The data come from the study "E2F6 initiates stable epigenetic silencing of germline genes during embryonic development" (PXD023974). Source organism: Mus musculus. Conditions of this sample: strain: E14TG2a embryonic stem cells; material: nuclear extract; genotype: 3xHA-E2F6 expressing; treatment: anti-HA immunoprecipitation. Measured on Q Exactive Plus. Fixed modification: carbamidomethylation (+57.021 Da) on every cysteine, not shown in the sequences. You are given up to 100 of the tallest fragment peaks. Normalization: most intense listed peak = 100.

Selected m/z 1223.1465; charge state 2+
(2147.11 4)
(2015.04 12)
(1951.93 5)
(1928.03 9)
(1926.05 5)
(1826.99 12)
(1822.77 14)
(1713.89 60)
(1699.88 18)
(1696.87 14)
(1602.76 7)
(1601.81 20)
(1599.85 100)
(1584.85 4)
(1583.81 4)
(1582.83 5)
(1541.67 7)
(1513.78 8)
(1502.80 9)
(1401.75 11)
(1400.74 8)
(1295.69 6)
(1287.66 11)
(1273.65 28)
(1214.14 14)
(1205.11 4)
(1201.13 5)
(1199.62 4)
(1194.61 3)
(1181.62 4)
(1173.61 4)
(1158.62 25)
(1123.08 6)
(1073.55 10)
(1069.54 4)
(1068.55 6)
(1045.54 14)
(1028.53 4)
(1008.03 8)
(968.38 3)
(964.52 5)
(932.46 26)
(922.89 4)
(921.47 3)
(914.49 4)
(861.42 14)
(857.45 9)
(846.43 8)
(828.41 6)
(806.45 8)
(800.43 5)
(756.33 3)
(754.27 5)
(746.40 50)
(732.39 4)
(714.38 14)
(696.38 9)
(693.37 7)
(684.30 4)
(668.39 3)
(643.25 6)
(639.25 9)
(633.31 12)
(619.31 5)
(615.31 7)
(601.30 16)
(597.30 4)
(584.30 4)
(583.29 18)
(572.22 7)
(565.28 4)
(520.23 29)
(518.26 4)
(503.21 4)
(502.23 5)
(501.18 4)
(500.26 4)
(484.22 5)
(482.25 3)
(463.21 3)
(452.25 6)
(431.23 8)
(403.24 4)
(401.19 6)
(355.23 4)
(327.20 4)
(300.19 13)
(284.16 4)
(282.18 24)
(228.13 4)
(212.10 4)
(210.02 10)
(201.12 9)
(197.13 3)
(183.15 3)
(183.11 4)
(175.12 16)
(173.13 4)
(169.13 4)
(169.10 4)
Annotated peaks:
175.12: y1 +R
463.21: y3 +CQ
520.23: y4 +G
633.31: y5 +I
746.40: y6 +L
861.42: y7 +D
932.46: y8 +A
1045.54: y9 +L
1158.62: y10 +L
1273.65: y11 +D
1401.75: y12 +K
1502.80: y13 +T
1599.85: y14 +P
800.43: y14++
1713.89: y15 +N
857.45: y15++
1826.99: y16 +I
1928.03: y17 +T
964.52: y17++
2015.04: y18 +S
1008.03: y18++
1073.55: y19++ +M
1123.08: y20++ +V
1173.61: y21++ +T
201.12: b2 +VT
300.19: b3 +V
431.23: b4 +M
518.26: b5 +S
619.31: b6 +T
732.39: b7 +I
846.43: b8 +N
1287.66: b12
1400.74: b13 +L
1584.85: b15 +LA
1699.88: b16 +D
1926.05: b18 +LI
503.21: y4-NH3
1028.53: y9-NH3
1582.83: y14-NH3
1696.87: y15-NH3
183.11: b2-H2O
282.18: b3-H2O
500.26: b5-H2O
601.30: b6-H2O
714.38: b7-H2O
173.13: a2
403.24: a4
1214.14: precursor-H2O++
212.10: NP internal
228.13: IN internal
327.20: PTK internal
668.39: PTKDLL internal
1583.81: y14-NH3 M+1
Rank 1: VTVMSTINPTKDLLADLIGCQR (99%)
Mods: only the fixed ones | Molecular formula: C104H181N29O34S2 | Monoisotopic mass: 2444.2767 Da | Precursor mass error: +0.7 ppm | Bond coverage: 20 of 21 | Protein: Serine/threonine-protein kinase PRP4 homolog (Prp4k, Q61136) | Position in protein: 943-964 | Organism: Mus musculus | Residues whose order the peaks leave open: C20-Q21